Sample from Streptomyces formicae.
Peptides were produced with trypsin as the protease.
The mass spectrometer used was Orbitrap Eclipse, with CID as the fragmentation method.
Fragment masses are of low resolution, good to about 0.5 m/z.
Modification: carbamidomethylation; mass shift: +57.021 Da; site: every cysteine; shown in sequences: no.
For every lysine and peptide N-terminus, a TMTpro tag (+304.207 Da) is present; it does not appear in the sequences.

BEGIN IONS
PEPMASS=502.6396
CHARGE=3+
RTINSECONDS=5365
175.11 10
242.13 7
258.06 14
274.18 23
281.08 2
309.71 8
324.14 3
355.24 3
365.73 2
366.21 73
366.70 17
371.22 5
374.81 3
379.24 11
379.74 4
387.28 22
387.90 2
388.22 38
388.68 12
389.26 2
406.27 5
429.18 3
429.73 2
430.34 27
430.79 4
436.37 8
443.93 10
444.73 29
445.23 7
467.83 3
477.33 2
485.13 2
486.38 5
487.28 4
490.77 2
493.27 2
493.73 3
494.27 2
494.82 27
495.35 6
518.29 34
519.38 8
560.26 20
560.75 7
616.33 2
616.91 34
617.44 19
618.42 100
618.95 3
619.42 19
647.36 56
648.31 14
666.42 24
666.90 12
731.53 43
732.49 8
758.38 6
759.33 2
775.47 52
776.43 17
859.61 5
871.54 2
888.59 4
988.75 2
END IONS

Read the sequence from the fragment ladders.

Precursor neutral mass is 1504.897 Da (m/z 502.6396, charge state 3+).

y series, read from the C-terminus, starting from water plus a proton (19.018):
y1 175.11: +156.09 = R
y2 274.18: +99.07 = V
y3 387.28: +113.10 = L/I
y4 518.29: +131.01 = M
y5 647.36: +129.07 = E
y6 775.47: +128.11 = Q
y7 888.59: +113.12 = L/I
From the end of the y ladder to the whole peptide (MH+): 617.31 = a gap, left open

Series: b; read from: N-terminus; start: a proton (1.007):
b1 406.27: +405.26 = T with the terminal +304.21
b3 618.42: +212.15 = a gap consistent with D + P, or L/I + V
b4 731.53: +113.11 = L/I
b5 859.61: +128.08 = Q
b6 988.75: +129.14 = E

What the steps support is T{212.15}LQEMLVR; they leave the rest open. L = Leu or Ile.

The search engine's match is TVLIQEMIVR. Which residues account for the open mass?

212.15 Da is VL, whose residues add up to 212.152.
Its calculated mass is 1504.897 Da, and the precursor gives 1504.897.

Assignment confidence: near certain, 99%
Fragment matches:
- y1, 175.11
- y2, 274.18
- y3, 387.28
- y4, 518.29
- y5, 647.36
- y5++, 324.14
- y6, 775.47
- y6++, 388.22
- y7, 888.59
- y7++, 444.73
- b1, 406.27
- b3, 618.42
- b4, 731.53
- b4++, 366.21
- b5, 859.61
- b5++, 430.34
- b6, 988.75
- b6++, 494.82
- b7++, 560.26
- b8++, 616.91
- b9++, 666.42
- y6-NH3, 758.38
- y6-H2O++, 379.24
- a2, 477.33
- y4 13C, 519.38
- y5 13C, 648.31
- b4 13C, 732.49
- y6-NH3 13C, 759.33
- y6 13C, 776.43